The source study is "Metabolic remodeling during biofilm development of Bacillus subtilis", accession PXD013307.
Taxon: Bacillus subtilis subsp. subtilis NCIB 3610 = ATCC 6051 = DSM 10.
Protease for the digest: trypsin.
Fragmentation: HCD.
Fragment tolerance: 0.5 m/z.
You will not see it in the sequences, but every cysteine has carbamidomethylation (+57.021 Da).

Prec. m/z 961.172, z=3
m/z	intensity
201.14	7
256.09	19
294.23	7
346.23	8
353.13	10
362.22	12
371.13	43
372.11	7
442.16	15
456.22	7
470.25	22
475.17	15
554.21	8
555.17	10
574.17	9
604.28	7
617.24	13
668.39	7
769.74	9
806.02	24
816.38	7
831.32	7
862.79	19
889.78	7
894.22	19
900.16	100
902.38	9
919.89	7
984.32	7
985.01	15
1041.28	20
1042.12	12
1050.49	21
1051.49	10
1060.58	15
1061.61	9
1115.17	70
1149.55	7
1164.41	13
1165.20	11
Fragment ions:
mz,ion
362.22,y3
475.17,y4
604.28,y5
831.32,y7
902.38,y8
1060.58,y10
806.02,y16++
862.79,y17++
919.89,y18++
984.32,y19++
1041.28,y20++
1164.41,y22++
900.16,y26+++
353.13,b4
555.17,b6
769.74,b14++
1061.61,y10 isotope
Putative peptide: LAPASDVFIEDLHEAGGVSAALNELSKK
Certainty: 99%
Mods: none; Formula: C127H205N33O43; Calculated monoisotopic mass: 2880.4869 Da; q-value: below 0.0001; Protein match: Dihydroxy-acid dehydratase (ilvD, P51785); Protein positions: 307-334; Residues whose order the peaks leave open: L1-A2, P3-A4, S5-D6, V7-F8, H13-E14, A15-V18, S19-A20, L22-N23, S26-K28